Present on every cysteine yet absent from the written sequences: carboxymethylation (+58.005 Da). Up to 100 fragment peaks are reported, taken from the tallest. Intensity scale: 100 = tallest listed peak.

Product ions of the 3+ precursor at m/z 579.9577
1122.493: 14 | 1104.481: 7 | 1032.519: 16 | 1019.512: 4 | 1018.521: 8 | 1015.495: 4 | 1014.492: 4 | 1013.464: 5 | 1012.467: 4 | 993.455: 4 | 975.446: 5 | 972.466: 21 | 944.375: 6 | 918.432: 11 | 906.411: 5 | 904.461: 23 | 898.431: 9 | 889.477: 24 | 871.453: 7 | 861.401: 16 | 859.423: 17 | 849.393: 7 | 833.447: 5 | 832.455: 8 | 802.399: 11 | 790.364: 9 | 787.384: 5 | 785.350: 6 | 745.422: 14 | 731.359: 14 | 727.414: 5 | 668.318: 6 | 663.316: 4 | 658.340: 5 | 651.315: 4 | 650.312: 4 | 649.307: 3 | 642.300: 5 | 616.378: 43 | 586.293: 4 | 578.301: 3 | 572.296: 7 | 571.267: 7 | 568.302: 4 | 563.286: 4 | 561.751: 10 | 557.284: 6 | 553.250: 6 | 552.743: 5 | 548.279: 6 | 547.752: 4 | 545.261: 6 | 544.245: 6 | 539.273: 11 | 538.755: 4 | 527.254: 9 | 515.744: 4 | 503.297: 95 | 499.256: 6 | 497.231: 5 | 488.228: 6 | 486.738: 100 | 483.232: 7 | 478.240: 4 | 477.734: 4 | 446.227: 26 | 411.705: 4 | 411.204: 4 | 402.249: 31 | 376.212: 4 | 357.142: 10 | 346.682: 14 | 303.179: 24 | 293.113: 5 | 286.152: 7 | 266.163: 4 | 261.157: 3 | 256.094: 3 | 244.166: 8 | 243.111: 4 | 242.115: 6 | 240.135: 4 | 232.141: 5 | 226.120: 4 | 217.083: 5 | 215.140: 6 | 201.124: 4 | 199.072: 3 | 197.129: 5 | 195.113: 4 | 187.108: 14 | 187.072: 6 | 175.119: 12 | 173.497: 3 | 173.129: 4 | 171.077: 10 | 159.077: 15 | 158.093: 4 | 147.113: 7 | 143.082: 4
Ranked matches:
1. HKQYYEGSEITVAGR: 99%
Modifications: none
Molecular formula: C76H116N22O25
Theoretical neutral mass: 1736.8482 Da
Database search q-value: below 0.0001
Observed mass: 1736.851 Da
Stretches of unproven order: H1-K2, Q3-Y4
Fragment annotation: 175.119 y1, 232.141 y2, 303.179 y3, 402.249 y4, 503.297 y5, 616.378 y6, 745.422 y7, 832.455 y8, 889.477 y9, 1018.521 y10, 266.163 b2, 557.284 b4, 849.393 b6, 906.411 b7, 993.455 b8, 497.231 b8++, 1122.493 b9, 561.751 b9++, 158.093 y1-NH3, 286.152 y3-NH3, 727.414 y7-H2O, 376.212 b3-H2O, 539.273 b4-H2O, 975.446 b8-H2O, 488.228 b8-H2O++, 1104.481 b9-H2O, 552.743 b9-H2O++, 553.250 b9-H2O++ isotope

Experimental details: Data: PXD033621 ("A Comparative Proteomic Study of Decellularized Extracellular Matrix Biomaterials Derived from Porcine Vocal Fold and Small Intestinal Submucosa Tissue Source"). Species: Sus scrofa. Recorded for this sample: material: vocal fold; treatment: decellularized. enzyme=trypsin. Instrument used: Orbitrap Fusion.